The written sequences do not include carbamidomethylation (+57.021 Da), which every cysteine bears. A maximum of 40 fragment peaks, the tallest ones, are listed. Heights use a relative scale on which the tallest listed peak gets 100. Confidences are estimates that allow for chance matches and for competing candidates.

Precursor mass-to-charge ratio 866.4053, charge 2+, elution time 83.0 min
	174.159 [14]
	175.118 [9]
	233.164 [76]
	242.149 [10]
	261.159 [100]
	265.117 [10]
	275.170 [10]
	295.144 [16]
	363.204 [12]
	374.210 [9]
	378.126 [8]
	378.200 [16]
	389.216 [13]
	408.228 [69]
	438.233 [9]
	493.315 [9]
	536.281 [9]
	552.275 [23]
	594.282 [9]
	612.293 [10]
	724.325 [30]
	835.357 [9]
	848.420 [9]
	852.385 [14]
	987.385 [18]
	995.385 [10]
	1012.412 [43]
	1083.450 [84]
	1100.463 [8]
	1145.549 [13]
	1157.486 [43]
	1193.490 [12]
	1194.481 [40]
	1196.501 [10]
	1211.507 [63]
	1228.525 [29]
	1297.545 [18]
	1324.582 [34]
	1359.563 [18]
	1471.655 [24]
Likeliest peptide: IFFIQACQGDNYQK (prob. 99%)
Elemental formula: C78H114N20O23S
Monoisotopic mass: 1730.8086 Da
Explained intensity: 72%
Backbone bonds with an ion: 10 of 13
Precursor neutral mass: 1730.796 Da
Matched peaks:
	174.159 [14] "?"
	175.118 [9] "?"
	233.164 [76] "a2"
	242.149 [10] "internal-IQ"
	261.159 [100] "b2"
	265.117 [10] "?"
	275.170 [10] "y2"
	295.144 [16] "internal-FF"
	363.204 [12] "?"
	374.210 [9] "?"
	378.126 [8] "?"
	378.200 [16] "?"
	389.216 [13] "internal-FIQ"
	408.228 [69] "b3"
	438.233 [9] "y3"
	493.315 [9] "?"
	536.281 [9] "internal-FFIQ"
	552.275 [23] "y4"
	594.282 [9] "?"
	612.293 [10] "?"
	724.325 [30] "y6"
	835.357 [9] "y7-NH3"
	848.420 [9] "?"
	852.385 [14] "y7"
	987.385 [18] "?"
	995.385 [10] "y8-NH3"
	1012.412 [43] "y8"
	1083.450 [84] "y9"
	1100.463 [8] "?"
	1145.549 [13] "?"
	1157.486 [43] "?"
	1193.490 [12] "y10-H2O"
	1194.481 [40] "y10-NH3"
	1196.501 [10] "?"
	1211.507 [63] "y10"
	1228.525 [29] "?"
	1297.545 [18] "?"
	1324.582 [34] "y11"
	1359.563 [18] "?"
	1471.655 [24] "y12"

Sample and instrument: Species sampled: Cricetulus griseus. Recorded for this sample: strain: CHO-K1 (monoclonal antibody producing); material: cells; medium: SFM-II; treatment: 37 °C (no shift). Protease for the digest: trypsin. Instrument = Orbitrap Eclipse; fragmentation = HCD.